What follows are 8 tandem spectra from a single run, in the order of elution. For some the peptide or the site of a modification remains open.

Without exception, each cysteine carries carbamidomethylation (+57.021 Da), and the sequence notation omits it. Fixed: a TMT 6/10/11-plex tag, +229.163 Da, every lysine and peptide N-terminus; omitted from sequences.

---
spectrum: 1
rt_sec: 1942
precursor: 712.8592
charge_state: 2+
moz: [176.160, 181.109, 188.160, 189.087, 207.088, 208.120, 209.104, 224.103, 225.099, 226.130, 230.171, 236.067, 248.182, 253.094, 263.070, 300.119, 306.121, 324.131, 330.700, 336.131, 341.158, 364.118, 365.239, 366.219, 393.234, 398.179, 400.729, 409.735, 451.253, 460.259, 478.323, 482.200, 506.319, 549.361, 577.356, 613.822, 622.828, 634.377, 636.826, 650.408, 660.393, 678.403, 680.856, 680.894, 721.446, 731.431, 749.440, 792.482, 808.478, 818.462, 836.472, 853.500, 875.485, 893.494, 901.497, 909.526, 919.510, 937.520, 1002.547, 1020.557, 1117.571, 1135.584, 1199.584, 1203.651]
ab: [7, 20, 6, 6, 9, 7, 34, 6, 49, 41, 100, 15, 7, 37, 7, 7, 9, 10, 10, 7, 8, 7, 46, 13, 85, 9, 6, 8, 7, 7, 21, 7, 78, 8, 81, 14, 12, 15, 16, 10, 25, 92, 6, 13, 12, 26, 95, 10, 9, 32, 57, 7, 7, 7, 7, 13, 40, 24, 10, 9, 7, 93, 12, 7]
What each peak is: no ion series assigned
Candidates: none found

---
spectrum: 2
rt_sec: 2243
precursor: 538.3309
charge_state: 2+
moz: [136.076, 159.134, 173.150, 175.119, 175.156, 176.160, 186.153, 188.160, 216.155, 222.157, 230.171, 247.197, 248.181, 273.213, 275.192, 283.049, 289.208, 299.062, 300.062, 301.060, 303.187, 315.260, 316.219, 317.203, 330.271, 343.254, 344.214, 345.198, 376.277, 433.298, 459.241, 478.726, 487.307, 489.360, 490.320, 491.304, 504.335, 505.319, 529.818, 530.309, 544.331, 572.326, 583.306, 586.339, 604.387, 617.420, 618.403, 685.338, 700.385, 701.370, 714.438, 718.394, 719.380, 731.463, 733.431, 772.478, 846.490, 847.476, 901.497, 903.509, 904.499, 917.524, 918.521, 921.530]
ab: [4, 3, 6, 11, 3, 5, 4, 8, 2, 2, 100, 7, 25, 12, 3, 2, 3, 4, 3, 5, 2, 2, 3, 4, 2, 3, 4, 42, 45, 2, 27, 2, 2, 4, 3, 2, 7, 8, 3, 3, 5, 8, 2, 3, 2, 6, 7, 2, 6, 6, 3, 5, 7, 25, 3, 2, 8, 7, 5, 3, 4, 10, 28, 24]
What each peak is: no ion series assigned
Candidates: unknown

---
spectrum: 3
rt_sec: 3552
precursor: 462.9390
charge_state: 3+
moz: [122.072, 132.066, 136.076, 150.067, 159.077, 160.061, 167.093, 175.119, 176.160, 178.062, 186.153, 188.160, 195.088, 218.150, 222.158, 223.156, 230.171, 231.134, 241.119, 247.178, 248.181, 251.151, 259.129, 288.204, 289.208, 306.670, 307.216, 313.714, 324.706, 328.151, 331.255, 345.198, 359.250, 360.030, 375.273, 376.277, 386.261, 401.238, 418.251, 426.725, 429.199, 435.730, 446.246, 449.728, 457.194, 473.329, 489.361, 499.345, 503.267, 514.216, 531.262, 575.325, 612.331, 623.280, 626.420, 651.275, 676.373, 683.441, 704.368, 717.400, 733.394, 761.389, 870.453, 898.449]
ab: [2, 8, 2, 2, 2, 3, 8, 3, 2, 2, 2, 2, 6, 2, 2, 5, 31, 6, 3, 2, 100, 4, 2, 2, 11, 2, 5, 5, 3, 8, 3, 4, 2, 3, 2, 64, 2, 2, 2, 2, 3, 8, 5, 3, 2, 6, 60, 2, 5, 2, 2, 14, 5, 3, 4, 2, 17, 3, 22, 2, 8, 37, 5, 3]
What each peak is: no ion series assigned
Candidates: no reliable match

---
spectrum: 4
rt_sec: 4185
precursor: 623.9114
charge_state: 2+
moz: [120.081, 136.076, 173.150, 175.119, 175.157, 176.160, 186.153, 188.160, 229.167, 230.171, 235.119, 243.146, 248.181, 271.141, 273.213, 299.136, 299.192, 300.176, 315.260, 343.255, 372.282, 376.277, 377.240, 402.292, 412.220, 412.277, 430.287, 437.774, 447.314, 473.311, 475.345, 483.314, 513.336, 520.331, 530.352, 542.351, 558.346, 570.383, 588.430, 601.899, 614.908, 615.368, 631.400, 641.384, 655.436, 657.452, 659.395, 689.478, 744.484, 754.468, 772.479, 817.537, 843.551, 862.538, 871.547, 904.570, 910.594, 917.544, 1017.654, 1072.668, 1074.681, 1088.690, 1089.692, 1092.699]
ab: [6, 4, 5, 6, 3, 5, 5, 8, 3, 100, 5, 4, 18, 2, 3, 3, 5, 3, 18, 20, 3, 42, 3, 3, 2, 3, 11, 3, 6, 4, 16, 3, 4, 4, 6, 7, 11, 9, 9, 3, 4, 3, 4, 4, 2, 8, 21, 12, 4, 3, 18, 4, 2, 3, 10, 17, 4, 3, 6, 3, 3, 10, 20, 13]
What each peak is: 230.171 -> intact tag | 315.260 -> a1 | 343.255 -> b1 | 376.277 -> y1 | 402.292 -> a2 | 412.277 -> b2-H2O | 430.287 -> b2 | 475.345 -> y2 | 530.352 -> a3 | 558.346 -> b3 | 588.430 -> y3 | 614.908 -> precursor-H2O^2 | 631.400 -> a4 | 641.384 -> b4-H2O | 659.395 -> b4 | 689.478 -> y4 | 744.484 -> a5 | 754.468 -> b5-H2O | 772.479 -> b5 | 817.537 -> y5 | 843.551 -> a6 | 871.547 -> b6 | 904.570 -> y6
Candidates:
#1 LSQTLVK [high]
Protein: Centrosomal protein of 170 kDa protein B (Cep170b, Q80U49)
Protein positions: 1314-1320
Organism: Mus musculus

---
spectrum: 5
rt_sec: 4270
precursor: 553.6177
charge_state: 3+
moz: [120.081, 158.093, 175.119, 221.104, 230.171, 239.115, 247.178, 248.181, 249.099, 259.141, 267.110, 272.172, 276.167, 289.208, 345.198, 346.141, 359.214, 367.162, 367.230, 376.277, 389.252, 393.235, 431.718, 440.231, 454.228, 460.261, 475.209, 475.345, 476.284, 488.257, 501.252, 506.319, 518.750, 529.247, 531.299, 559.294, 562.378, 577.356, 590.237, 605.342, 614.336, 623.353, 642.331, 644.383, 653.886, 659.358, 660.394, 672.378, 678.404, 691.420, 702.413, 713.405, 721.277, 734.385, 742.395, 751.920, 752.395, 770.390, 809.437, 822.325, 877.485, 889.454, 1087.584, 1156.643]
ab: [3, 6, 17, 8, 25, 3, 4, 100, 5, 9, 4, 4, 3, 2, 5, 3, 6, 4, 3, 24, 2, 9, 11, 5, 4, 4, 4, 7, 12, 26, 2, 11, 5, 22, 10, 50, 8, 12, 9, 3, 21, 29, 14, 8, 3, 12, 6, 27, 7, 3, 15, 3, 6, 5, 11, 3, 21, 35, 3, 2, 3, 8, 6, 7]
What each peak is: no ion series assigned
Candidates: unknown

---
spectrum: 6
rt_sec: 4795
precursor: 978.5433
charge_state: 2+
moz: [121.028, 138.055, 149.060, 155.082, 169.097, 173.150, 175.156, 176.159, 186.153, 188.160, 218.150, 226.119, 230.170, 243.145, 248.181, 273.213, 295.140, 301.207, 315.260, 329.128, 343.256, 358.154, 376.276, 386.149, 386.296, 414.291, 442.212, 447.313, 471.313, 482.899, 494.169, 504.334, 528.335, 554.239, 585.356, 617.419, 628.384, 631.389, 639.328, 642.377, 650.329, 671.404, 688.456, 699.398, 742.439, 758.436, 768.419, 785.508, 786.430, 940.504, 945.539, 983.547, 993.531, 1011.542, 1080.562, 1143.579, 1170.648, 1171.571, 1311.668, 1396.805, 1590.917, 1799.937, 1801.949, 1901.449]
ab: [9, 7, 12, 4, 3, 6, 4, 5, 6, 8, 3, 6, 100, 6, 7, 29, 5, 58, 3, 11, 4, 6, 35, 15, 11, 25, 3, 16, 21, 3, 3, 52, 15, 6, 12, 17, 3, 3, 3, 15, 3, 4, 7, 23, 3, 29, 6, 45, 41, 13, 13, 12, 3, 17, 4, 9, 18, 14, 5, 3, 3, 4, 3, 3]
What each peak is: no ion series assigned
Candidates: unknown

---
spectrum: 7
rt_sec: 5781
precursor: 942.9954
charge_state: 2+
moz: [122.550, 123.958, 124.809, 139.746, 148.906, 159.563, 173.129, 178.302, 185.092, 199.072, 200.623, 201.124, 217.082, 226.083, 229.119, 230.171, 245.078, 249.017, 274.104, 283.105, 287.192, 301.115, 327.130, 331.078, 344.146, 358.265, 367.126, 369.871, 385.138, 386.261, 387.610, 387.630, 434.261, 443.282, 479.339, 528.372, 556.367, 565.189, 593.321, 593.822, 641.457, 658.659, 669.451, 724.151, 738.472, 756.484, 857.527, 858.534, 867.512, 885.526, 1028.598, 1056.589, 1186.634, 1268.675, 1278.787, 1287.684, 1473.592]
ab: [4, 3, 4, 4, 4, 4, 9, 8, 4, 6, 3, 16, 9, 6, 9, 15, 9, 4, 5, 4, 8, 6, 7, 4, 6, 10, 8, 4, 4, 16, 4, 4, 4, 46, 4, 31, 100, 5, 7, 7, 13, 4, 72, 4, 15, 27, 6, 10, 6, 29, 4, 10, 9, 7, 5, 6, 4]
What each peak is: no ion series assigned
Candidates: none found

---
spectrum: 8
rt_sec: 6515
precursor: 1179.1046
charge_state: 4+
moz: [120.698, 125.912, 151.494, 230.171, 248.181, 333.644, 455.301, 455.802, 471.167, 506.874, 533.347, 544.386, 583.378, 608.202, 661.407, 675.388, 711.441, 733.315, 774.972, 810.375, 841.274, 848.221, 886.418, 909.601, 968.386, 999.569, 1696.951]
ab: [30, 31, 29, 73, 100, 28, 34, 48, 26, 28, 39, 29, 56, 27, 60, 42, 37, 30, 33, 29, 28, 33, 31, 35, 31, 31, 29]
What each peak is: no ion series assigned
Candidates: no reliable match

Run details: The sample originates from Mus musculus. Sample details: material: spinal cord, Triton X-100 insoluble fraction; extract: 0.5% Triton X-100 insoluble fraction. The peptides come from proteins digested with trypsin. Mass spectrometer used: Orbitrap Fusion Lumos.